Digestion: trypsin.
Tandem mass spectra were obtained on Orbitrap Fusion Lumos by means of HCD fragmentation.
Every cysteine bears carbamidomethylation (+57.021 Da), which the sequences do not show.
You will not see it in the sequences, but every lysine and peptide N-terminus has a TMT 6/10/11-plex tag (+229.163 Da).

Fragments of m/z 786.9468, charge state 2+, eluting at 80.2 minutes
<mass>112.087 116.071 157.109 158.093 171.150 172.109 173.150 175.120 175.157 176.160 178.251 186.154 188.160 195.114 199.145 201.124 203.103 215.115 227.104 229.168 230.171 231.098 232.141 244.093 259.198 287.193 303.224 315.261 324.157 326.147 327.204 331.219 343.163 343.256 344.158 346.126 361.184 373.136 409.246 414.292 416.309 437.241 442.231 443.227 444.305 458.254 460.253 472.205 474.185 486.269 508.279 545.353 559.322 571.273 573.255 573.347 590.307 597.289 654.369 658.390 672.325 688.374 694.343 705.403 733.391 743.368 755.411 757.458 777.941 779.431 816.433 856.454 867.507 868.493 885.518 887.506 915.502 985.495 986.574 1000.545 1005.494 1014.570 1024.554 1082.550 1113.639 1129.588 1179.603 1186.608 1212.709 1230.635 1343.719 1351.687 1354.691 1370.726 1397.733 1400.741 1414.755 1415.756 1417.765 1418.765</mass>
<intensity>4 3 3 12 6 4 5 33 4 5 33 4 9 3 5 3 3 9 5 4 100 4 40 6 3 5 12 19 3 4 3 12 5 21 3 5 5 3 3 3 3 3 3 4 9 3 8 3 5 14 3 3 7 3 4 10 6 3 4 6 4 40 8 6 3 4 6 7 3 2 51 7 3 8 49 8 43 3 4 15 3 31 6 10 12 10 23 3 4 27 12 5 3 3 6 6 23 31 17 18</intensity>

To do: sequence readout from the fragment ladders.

From precursor m/z 786.9468 and charge 2+, the neutral mass comes to 1571.879 Da.

y ions in order from the C-terminus, measured from water plus a proton (19.018):
y1 175.120: +156.102 = R
y2 232.141: +57.021 = G
y3 361.184: +129.043 = E
y4 460.253: +99.069 = V
y5 559.322: +99.069 = V
y6 658.390: +99.068 = V
y7 757.458: +99.068 = V
y8 885.518: +128.060 = Q
y9 1000.545: +115.027 = D
y10 1129.588: +129.043 = E
y11 1230.635: +101.047 = T
From the final y ion to the full peptide (MH+): 342.25 = L/I with the terminal +229.16

Beginning at a proton (1.007), read the b ions from the N-terminus:
b1 343.256: +342.249 = L/I with the terminal +229.16
b2 444.305: +101.049 = T
b3 573.347: +129.042 = E
b4 688.374: +115.027 = D
b5 816.433: +128.059 = Q
b6 915.502: +99.069 = V
b7 1014.570: +99.068 = V
b8 1113.639: +99.069 = V
b9 1212.709: +99.070 = V
From: last b ion; to: whole peptide (MH+ - H2O); difference: 342.17 = maybe R + W; order not shown

Peptide: LTEDQVVVVEGR | calculated mass: 1571.872 Da. The masses do not tell L from I, so that choice is not read from the ladders.

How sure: near certain
Peak labels: whole tag (230.171), b5 (816.433), y8 (885.518), b6 (915.502), y2 (232.141), b4 (688.374), y1 (175.120), b7 (1014.570), y11 (1230.635), b1 (343.256), a1 (315.261), y9 (1000.545), b8 (1113.639), y1-17 (158.093), b3 (573.347), y10 (1129.588), y2-17 (215.115), b2 (444.305), y8-17 (868.493), y4 (460.253), a6 (887.506), y5 (559.322), y7 (757.458), y6 (658.390), VV-28 internal (171.150), DQ internal (244.093), y3 (361.184), TEDQ internal (474.185), TED internal (346.126), VV internal (199.145), DQV internal (343.163), imm. R-17 (112.087), y4-17 (443.227), b9 (1212.709), a7 (986.574), TE internal (231.098), prec-18^2 (777.941), y8-18 (867.507), y3-17 (344.158), EDQV internal (472.205), y1-18 (157.109), EDQ internal (373.136), QVV internal (327.204), a2 (416.309), DQVV internal (442.231), TE-28 internal (203.103), a3 (545.353)